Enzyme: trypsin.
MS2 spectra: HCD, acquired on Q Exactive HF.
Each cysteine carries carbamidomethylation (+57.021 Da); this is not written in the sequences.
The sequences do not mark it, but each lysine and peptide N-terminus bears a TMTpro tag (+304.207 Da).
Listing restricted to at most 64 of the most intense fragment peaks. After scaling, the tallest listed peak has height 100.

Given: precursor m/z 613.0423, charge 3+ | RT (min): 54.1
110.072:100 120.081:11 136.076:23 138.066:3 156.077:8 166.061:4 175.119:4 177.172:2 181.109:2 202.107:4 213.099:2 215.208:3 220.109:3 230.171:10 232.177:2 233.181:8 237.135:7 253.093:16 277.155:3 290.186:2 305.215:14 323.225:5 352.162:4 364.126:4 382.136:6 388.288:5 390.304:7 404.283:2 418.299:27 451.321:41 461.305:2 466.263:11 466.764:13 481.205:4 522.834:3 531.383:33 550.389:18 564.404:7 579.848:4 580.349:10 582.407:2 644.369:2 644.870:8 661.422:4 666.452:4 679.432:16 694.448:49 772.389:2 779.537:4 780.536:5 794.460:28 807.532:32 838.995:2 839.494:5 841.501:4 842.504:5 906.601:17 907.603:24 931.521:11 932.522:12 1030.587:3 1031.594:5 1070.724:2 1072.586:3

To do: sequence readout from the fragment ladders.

Precursor record: m/z 613.0423 | charge 3+ | neutral mass 1836.105 Da.

y-ion series, C-terminus onward, starting at 19.018 (water plus a proton):
y1 451.321: +432.303 = K(+304.21)
y2 550.389: +99.068 = V
y3 679.432: +129.043 = E
y4 794.460: +115.028 = D
y5 931.521: +137.061 = H
y6 1030.587: +99.066 = V
Remainder from the last y ion to MH+: 806.53 = a stretch of undetermined residues

b ladder, read from the N-terminal end, beginning with a proton (1.007):
b1 418.299: +417.292 = L/I with the terminal +304.21
b2 531.383: +113.084 = L/I
b3 694.448: +163.065 = Y
b4 807.532: +113.084 = L/I
b5 906.601: +99.069 = V

The matching sequence is IIYIVHDEVK, which has a calculated mass of 1836.101 Da. Caveat: nothing in these steps tells L from I.

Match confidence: 0.99
Fragment assignments: immonium H (110.072) | immonium Y (136.076) | int. VH (237.135) | int. HD (253.093) | int. IY (277.155) | cleaved tag (305.215) | int. VHD (352.162) | int. HDE-H2O (364.126) | int. HDE (382.136) | a1 (390.304) | b1 (418.299) | y1 (451.321) | y5^2 (466.263) | int. VHDE (481.205) | b2 (531.383) | y2 (550.389) | b7^2 (579.848) | b8^2 (644.369) | y8-H2O^2 (644.870) | y3-H2O (661.422) | a3 (666.452) | y3 (679.432) | b3 (694.448) | a4 (779.537) | y4 (794.460) | b4 (807.532) | b5 (906.601) | y5 (931.521) | y5 iso1 (932.522) | y6 (1030.587)